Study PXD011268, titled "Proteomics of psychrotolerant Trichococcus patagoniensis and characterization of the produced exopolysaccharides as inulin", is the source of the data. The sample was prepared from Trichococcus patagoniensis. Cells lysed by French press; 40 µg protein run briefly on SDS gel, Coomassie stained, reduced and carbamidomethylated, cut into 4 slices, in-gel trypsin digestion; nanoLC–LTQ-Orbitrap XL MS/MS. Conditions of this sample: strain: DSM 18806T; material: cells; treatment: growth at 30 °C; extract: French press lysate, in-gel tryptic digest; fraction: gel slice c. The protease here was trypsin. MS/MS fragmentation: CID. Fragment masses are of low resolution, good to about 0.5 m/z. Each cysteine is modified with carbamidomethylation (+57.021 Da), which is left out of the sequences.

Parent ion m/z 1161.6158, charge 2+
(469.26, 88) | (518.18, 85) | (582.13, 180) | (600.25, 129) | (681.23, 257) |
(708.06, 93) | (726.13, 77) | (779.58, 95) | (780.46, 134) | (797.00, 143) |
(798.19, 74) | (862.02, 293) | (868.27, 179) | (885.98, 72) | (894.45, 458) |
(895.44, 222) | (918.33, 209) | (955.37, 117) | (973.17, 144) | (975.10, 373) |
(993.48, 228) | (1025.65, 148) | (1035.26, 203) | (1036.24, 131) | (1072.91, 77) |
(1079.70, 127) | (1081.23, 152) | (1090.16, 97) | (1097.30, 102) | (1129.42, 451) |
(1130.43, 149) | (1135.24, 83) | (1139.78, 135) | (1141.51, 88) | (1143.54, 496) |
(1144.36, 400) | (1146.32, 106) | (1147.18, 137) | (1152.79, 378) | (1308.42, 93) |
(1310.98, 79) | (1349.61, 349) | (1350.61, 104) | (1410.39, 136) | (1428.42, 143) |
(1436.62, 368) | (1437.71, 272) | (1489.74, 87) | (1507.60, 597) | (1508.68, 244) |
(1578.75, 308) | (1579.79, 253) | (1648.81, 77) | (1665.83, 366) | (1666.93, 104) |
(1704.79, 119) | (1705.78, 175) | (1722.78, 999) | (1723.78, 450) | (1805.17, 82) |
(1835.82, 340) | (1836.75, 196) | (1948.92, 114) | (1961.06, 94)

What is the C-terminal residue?
K (lysine).

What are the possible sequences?
SGQTLLGSAASGEGLVNVYRGTGK
Reliability: high, 99%

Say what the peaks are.
518.18 y5, 681.23 y6, 780.46 y7, 894.45 y8, 993.48 y9, 1349.61 y13, 1436.62 y14, 1507.60 y15, 1578.75 y16, 1665.83 y17, 1722.78 y18, 862.02 y18²⁺, 1835.82 y19, 918.33 y19²⁺, 1948.92 y20, 975.10 y20²⁺, 1025.65 y21²⁺, 600.25 b6, 1961.06 b20, 1489.74 y15-H2O, 1648.81 y17-NH3, 1704.79 y18-H2O, 1705.78 y18-NH3, 469.26 b5-H2O, 582.13 b6-H2O, 726.13 b8-H2O, 868.27 b10-H2O, 955.37 b11-H2O, 1141.51 b13-H2O, 1152.79 precursor-H2O²⁺, 895.44 y8 isotope, 1350.61 y13 isotope, 1437.71 y14 isotope, 1508.68 y15 isotope, 1579.79 y16 isotope, 1666.93 y17 isotope, 1723.78 y18 isotope, 1836.75 y19 isotope